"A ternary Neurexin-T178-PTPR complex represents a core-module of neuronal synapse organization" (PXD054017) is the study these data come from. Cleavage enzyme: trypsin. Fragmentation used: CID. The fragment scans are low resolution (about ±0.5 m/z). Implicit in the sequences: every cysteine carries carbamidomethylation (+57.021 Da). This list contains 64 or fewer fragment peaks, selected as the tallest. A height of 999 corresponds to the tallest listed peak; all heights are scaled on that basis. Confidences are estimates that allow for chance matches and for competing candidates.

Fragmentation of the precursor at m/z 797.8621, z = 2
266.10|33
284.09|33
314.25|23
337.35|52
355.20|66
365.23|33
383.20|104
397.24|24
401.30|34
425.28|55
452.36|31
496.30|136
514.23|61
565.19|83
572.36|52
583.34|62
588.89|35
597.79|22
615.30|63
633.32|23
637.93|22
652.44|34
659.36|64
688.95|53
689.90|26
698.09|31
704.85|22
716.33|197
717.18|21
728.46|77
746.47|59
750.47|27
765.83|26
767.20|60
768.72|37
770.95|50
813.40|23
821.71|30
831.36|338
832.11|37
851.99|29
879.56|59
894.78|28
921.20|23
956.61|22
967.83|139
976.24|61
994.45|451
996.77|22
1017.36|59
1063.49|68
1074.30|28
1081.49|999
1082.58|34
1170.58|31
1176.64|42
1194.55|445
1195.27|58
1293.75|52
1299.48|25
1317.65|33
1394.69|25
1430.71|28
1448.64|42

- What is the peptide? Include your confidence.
  EATVLSYDGSM(ox)FMK, highly likely or EATVLSYDGSMYMK, less likely
The fragments do not clearly separate these candidates.

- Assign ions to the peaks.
  425.28 y3; 572.36 y4; 659.36 y5; 716.33 y6; 831.36 y7; 994.45 y8; 1081.49 y9; 1194.55 y10; 597.79 y10²⁺; 1293.75 y11; 1394.69 y12; 401.30 b4; 514.23 b5; 879.56 b8; 1170.58 b11; 1317.65 b12; 1448.64 b13; 813.40 y7-H2O; 1063.49 y9-H2O; 1176.64 y10-H2O; 284.09 b3-H2O; 383.20 b4-H2O; 496.30 b5-H2O; 583.34 b6-H2O; 746.47 b7-H2O; 1430.71 b13-H2O; 717.18 y6 iso1; 1082.58 y9 iso1

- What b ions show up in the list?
  b4, b5, b8, b11, b12 and b13.